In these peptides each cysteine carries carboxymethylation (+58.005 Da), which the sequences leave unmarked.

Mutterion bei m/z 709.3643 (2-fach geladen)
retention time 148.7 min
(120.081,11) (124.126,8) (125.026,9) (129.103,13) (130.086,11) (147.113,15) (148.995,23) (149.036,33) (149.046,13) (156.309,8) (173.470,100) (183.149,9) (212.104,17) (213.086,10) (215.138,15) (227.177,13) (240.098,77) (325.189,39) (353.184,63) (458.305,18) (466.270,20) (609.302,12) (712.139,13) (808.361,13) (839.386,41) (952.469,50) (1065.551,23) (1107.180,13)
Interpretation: [Formyl]-NPLLITEEDAFK, 0.40
Fragment assignments: y1 at 147.113, y5 at 609.302, y7 at 839.386, y8 at 952.469, y9 at 1065.551, b2 at 240.098, b3 at 353.184, b4 at 466.270, y1-18 at 129.103, y1-17 at 130.086, a2 at 212.104, a3 at 325.189, internal IT at 215.138, internal LL at 227.177, imm(F) at 120.081

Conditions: Species: Homo sapiens. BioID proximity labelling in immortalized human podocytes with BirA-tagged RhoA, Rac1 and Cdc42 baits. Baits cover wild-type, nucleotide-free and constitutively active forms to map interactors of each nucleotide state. The enzyme used for digestion was trypsin. Tandem mass spectra were obtained on Orbitrap Fusion.